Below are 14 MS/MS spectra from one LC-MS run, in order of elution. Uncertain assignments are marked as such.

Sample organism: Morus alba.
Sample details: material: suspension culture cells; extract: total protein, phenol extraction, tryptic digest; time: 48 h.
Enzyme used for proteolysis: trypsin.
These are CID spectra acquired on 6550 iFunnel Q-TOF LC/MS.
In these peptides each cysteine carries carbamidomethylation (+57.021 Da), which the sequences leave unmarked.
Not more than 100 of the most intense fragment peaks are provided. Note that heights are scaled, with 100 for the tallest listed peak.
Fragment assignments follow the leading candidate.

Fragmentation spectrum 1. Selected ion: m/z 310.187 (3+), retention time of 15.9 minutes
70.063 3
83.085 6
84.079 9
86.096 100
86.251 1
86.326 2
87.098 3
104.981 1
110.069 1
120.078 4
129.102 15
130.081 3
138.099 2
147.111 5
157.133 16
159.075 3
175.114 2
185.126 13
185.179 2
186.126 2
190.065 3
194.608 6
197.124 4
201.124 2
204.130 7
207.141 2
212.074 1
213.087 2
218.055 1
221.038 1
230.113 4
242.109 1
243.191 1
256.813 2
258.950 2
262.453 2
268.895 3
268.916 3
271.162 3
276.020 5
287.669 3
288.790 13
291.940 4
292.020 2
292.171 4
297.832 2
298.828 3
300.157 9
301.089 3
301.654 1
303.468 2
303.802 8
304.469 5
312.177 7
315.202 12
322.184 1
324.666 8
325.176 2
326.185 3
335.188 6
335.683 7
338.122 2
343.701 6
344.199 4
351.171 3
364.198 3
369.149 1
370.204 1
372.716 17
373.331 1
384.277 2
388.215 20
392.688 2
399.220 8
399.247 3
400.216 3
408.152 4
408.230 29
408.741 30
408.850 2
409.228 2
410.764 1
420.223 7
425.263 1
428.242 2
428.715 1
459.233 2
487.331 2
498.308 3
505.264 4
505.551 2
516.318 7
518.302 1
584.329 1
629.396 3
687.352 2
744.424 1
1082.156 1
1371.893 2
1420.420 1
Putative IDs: no reliable match

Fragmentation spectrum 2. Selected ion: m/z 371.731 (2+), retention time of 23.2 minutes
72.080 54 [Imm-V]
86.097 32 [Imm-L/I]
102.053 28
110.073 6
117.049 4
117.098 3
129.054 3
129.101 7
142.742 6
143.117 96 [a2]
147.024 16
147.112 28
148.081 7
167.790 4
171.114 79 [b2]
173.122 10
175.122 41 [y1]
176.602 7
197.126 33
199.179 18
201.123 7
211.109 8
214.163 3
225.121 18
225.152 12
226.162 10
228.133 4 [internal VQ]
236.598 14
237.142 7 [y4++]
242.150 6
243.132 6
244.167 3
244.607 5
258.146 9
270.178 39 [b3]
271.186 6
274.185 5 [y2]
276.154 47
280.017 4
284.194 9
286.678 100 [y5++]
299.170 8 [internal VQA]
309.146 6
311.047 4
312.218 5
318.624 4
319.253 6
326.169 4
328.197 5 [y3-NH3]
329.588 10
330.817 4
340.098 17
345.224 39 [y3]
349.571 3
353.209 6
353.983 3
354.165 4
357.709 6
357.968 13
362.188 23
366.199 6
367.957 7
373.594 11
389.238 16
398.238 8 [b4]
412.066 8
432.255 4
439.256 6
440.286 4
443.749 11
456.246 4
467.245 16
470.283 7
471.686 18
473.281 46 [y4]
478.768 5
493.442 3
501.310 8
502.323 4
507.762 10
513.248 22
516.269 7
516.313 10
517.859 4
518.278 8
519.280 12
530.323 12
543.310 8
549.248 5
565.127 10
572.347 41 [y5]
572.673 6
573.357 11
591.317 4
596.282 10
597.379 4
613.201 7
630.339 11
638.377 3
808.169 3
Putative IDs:
  GIVQAVR (0.55)

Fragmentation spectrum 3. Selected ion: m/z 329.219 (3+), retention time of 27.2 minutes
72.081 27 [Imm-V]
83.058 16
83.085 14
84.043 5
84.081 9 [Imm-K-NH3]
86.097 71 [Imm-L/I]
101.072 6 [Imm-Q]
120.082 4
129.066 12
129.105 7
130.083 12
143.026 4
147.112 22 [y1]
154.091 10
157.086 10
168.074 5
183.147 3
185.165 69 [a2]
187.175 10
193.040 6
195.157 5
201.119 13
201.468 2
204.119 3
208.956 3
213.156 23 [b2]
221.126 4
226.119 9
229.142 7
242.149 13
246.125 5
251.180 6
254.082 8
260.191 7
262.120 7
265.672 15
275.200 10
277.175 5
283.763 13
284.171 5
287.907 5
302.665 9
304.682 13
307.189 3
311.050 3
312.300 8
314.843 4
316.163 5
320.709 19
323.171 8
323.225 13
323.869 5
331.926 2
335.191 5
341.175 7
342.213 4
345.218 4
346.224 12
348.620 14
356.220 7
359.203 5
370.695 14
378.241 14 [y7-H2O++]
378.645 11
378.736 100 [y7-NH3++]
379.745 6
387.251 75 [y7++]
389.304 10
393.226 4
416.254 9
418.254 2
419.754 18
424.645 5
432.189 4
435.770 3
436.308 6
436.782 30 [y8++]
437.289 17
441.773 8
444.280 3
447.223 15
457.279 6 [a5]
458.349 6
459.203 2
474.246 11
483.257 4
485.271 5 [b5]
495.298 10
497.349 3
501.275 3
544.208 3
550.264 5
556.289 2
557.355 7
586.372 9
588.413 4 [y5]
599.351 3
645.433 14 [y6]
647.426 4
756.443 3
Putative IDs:
  LVQGSLLKK (0.60)

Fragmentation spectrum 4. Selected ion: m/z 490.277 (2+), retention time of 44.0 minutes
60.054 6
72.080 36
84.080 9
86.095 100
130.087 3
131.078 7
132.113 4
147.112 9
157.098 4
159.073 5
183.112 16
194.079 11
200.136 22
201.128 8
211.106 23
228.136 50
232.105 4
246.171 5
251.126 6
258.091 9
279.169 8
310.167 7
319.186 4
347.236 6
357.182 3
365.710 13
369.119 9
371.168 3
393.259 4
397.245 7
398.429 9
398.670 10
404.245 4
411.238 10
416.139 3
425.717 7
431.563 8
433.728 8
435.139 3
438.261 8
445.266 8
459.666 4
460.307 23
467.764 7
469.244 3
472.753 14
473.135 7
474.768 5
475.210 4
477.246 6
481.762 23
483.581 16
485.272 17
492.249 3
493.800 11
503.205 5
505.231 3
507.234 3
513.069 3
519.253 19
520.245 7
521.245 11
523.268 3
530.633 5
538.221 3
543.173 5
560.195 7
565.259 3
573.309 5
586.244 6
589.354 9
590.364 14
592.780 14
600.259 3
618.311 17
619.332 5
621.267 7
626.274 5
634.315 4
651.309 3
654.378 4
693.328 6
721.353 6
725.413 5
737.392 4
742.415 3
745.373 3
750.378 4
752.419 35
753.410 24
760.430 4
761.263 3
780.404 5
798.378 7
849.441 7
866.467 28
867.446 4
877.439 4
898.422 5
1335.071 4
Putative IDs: no peptide assigned

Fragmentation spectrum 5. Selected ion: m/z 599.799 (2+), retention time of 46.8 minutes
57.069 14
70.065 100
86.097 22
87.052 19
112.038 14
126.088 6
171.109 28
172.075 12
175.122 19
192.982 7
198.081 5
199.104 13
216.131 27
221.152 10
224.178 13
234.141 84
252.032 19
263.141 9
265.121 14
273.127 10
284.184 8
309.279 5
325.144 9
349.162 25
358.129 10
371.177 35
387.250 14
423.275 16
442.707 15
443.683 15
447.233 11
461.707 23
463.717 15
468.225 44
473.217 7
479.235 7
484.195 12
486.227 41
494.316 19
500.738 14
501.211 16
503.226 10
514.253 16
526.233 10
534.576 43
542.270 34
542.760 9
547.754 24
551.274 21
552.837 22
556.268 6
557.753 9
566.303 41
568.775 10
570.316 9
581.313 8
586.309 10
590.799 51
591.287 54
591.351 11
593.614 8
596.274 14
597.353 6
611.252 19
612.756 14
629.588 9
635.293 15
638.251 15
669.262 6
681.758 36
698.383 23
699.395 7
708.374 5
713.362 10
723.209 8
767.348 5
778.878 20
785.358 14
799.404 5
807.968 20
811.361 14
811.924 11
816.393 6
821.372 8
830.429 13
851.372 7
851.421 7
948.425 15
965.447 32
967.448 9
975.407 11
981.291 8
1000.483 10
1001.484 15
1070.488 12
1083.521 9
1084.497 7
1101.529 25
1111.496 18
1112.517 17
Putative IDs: not identified

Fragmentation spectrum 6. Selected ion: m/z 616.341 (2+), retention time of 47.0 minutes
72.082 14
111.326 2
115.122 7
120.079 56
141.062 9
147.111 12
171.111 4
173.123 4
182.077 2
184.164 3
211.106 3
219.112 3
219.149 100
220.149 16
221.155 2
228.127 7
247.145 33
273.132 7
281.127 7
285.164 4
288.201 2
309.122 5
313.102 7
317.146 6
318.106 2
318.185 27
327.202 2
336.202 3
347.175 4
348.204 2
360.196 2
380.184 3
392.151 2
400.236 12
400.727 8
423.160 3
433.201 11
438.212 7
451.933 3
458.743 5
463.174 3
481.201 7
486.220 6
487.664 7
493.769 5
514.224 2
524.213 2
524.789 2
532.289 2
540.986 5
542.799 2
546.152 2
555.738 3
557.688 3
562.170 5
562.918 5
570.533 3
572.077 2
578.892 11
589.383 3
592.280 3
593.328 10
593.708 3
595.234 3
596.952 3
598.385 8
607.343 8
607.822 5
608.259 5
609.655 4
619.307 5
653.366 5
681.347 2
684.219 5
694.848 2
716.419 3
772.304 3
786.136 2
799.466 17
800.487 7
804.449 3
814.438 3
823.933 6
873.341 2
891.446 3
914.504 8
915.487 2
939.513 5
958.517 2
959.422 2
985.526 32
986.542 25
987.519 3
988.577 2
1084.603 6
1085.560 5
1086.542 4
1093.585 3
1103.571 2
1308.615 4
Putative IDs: not identified

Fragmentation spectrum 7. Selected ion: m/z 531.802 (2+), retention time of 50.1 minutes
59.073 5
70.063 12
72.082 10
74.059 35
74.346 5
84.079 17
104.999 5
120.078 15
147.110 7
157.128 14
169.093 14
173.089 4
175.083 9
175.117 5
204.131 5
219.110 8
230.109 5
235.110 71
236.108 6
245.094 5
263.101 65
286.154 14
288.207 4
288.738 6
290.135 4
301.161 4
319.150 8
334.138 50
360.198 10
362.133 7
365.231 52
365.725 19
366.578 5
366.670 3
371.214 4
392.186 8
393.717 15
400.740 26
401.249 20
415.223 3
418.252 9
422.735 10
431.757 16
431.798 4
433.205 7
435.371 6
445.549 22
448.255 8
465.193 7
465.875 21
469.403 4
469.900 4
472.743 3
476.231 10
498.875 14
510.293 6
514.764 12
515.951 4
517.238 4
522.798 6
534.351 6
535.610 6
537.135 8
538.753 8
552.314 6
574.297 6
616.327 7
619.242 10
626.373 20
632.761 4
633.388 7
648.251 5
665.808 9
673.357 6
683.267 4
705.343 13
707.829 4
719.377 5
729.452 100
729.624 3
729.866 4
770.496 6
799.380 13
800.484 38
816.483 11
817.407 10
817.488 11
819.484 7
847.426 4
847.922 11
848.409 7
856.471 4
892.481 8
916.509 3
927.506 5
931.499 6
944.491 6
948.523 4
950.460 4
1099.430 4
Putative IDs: unassigned

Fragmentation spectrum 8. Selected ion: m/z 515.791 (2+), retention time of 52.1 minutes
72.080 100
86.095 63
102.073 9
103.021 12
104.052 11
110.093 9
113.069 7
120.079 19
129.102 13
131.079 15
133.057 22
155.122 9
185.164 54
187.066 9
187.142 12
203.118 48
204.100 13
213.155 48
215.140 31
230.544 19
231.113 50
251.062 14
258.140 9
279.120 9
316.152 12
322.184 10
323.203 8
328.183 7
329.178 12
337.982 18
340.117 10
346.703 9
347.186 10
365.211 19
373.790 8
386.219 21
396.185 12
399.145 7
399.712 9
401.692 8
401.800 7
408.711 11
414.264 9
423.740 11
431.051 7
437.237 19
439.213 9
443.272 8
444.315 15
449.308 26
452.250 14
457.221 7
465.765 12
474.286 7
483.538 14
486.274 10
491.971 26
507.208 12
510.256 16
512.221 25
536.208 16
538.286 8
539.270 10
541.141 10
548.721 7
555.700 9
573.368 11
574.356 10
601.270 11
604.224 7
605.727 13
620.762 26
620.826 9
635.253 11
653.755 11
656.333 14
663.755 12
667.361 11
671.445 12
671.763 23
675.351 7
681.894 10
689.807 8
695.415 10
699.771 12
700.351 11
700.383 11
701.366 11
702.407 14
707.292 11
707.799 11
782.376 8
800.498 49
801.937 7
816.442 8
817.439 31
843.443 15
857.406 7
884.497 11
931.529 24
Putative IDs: unknown

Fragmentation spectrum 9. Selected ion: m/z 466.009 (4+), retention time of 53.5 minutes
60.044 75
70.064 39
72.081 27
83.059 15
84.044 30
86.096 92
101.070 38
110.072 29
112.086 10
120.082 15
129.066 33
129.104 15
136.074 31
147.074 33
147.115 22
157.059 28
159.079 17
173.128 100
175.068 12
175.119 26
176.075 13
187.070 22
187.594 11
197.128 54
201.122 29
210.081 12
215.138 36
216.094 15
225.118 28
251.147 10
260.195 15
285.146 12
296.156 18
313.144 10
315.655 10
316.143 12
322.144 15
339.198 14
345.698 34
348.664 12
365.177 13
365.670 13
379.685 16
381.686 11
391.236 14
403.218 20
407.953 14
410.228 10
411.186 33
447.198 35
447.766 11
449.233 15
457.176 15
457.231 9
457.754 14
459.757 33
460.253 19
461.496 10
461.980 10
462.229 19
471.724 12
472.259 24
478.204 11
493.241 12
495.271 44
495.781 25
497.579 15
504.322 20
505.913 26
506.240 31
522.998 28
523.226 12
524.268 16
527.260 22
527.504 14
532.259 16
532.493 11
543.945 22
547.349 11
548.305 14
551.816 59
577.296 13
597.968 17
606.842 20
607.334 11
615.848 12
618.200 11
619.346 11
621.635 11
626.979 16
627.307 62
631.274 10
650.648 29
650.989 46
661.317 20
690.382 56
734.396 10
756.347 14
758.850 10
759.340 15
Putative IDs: unassigned

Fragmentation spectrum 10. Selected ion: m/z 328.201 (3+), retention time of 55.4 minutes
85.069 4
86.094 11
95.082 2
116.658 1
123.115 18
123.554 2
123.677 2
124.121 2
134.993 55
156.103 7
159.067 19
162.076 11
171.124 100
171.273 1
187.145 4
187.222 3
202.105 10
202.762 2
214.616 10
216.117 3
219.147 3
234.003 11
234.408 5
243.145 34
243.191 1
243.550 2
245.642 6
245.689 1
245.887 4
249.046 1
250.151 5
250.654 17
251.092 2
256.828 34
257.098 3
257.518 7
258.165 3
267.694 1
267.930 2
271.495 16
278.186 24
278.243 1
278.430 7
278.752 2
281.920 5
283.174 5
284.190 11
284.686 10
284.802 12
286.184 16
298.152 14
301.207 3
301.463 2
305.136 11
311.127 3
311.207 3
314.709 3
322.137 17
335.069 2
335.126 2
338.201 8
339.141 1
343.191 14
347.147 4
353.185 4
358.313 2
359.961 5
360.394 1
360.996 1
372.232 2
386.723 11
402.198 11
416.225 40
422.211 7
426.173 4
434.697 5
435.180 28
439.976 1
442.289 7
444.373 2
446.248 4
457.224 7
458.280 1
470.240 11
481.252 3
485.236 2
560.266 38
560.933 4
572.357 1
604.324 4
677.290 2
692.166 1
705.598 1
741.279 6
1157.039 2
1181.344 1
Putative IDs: unknown

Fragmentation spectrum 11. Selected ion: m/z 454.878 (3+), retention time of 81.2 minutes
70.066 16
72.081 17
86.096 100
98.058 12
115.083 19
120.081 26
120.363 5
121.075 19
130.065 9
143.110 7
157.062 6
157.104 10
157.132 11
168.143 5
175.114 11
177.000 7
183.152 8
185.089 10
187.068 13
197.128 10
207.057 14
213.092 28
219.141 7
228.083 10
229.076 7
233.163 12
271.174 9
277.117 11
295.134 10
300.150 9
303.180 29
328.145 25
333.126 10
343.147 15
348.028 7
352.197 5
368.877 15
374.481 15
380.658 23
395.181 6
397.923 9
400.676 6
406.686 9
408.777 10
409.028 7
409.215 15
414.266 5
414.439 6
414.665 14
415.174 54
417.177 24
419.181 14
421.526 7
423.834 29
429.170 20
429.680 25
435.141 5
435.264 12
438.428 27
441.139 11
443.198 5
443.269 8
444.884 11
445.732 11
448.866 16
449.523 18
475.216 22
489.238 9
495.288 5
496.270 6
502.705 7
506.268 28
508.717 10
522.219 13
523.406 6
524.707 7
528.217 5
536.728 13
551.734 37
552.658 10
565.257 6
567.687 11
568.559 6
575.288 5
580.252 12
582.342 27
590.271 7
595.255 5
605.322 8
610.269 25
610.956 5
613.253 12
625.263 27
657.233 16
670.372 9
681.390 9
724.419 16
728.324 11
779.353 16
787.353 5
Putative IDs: none found

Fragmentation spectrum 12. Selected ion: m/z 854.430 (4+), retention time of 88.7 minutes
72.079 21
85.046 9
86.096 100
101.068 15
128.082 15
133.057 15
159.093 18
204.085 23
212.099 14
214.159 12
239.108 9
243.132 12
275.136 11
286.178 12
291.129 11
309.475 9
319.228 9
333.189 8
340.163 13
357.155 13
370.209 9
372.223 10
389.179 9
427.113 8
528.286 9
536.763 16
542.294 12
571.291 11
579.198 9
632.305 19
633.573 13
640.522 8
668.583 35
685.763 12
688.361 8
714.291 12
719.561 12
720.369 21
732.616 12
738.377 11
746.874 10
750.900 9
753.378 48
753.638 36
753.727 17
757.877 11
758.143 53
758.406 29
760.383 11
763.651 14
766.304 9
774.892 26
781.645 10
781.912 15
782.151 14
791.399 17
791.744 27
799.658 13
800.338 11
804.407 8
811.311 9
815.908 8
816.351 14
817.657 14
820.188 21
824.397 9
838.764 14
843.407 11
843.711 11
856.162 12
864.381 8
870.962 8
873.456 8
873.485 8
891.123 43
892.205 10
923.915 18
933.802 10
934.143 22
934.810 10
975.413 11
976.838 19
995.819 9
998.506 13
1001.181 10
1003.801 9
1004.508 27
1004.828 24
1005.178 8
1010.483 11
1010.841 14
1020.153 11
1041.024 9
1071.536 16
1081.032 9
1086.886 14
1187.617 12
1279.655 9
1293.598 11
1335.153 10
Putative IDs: no peptide assigned

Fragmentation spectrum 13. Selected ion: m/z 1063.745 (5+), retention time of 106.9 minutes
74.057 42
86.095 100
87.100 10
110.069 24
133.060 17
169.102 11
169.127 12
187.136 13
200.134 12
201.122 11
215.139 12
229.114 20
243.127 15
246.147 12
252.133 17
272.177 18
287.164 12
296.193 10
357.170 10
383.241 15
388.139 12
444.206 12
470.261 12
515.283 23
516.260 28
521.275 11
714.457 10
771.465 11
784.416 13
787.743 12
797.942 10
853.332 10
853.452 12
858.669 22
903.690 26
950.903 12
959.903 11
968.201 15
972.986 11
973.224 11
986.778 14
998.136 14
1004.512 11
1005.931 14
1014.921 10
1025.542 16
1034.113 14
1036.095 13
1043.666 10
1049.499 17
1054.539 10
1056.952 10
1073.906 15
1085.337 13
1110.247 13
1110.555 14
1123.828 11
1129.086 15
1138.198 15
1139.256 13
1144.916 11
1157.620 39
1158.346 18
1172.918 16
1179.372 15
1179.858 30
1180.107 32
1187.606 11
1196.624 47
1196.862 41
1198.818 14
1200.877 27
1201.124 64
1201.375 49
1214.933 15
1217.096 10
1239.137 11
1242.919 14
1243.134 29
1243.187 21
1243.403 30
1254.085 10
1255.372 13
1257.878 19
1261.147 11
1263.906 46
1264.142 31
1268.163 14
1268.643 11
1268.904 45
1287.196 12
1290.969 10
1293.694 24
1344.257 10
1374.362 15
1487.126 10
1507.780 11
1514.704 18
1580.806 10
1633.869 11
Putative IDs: unassigned

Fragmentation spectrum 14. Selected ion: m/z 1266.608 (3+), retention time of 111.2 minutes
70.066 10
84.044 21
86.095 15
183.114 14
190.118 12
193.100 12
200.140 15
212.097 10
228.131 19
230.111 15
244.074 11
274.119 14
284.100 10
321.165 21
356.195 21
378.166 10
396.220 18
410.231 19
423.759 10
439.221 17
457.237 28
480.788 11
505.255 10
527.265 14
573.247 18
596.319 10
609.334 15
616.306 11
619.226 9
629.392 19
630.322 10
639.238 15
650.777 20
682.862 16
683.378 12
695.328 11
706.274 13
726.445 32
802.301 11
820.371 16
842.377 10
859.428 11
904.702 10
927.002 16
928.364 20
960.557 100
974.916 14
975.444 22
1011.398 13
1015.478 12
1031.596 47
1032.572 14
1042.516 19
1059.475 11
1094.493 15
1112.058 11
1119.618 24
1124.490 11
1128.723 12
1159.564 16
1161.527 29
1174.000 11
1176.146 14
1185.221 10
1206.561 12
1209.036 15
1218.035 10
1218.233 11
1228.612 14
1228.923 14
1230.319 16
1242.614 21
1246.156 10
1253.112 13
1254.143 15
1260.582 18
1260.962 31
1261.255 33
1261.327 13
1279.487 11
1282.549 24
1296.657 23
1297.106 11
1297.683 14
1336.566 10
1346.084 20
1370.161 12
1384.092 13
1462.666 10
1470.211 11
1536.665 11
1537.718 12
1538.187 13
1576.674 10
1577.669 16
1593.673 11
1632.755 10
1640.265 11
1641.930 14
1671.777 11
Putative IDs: no peptide assigned